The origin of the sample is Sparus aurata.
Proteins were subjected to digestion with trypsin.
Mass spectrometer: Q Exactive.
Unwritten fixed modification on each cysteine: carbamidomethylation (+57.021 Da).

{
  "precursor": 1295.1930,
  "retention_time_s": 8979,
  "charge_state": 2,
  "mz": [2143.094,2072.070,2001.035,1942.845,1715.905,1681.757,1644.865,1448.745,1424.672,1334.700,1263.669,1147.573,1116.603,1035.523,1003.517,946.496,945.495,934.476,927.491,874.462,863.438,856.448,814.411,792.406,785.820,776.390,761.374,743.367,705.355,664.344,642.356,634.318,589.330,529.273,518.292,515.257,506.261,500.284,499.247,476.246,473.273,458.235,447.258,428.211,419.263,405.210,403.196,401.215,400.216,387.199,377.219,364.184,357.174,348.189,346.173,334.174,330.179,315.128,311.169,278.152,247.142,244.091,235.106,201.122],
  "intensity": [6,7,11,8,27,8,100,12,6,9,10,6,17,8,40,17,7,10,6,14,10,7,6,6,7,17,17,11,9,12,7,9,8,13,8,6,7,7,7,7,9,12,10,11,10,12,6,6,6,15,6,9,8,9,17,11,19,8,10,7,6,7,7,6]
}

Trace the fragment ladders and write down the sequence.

Precursor m/z = 1295.1930, charge = 2+, neutral mass = 2588.371 Da.

Reading the y ions from the C-terminus, with water plus a proton (19.018) as the start:
y2 278.152: +259.134 = tentatively K + M, order unknown
y3 377.219: +99.067 = V
y4 506.261: +129.042 = E
y5 634.318: +128.057 = Q
y6 705.355: +71.037 = A
y7 776.390: +71.035 = A
y9 946.496: +170.106 = tentatively A + V, or G + L/I, order unknown
y10 1003.517: +57.021 = G
y11 1116.603: +113.086 = L/I
y12 1263.669: +147.066 = F
y13 1334.700: +71.031 = A
y14 1448.745: +114.045 = N
y16 1644.865: +196.120 = tentatively P + V, order unknown
y17 1715.905: +71.040 = A
y? 2001.035: +285.130 = tentatively E + R, or V + W, order unknown
y? 2072.070: +71.035 = A
y? 2143.094: +71.024 = A
Last y -> MH+ (whole peptide): 446.28 = an open gap

The b-ion series, read from the N-terminus, with a start of 1.007 (one proton):
b2 201.122: +200.115 = tentatively L/I + S, or T + V, order unknown
b3 348.189: +147.067 = F
b4 447.258: +99.069 = V
b5 518.292: +71.034 = A
b6 589.330: +71.038 = A
b8 761.374: +172.044 = tentatively D + G, order unknown
b9 874.462: +113.088 = L/I
b10 945.495: +71.033 = A

Putting the steps together: [200.115]FVAA[172.044]LA[196.120]NAFLG[170.106]AAQEV[259.134]. This is not a full sequence. L stands for leucine or isoleucine, which have the same mass.

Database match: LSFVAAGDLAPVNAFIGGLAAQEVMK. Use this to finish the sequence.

LS accounts for the 200.115 gap (calc. 200.116).
GD accounts for the 172.044 gap (calc. 172.048).
PV accounts for the 196.120 gap (calc. 196.121).
GL accounts for the 170.106 gap (calc. 170.106).
MK accounts for the 259.134 gap (calc. 259.135).
The peptide's calculated mass is 2588.367 Da.

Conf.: secure
Matched peaks: 201.122: b2, 235.106: int. SF, 244.091: int. AGD, 247.142: int. FV, 278.152: y2, 311.169: int. PVN, 315.128: int. AAGD, 330.179: b3-18, 334.174: int. SFV, 348.189: b3, 357.174: int. QEV, 377.219: y3, 405.210: int. SFVA, 419.263: a4, 428.211: int. AQEV, 447.258: b4, 500.284: b5-18, 506.261: y4, 518.292: b5, 529.273: int. PVNAF, 589.330: b6, 634.318: y5, 642.356: int. PVNAFI, 705.355: y6, 743.367: b8-18, 761.374: b8, 776.390: y7, 856.448: b9-18, 874.462: b9, 927.491: b10-18, 945.495: b10, 946.496: y9, 1003.517: y10, 1116.603: y11, 1263.669: y12, 1334.700: y13, 1448.745: y14, 1644.865: y16, 1715.905: y17, 2001.035: y20, 2072.070: y21, 2143.094: y22
Further peaks fit a co-eluting peptide: LSYVALDFEQEMQTAAQSSTLEK (2+, m/z 1295.12): 364.184: b3, 664.344: y6, 792.406: y7, 863.438: y8, 934.476: y9, 1035.523: y10, 1942.845: y17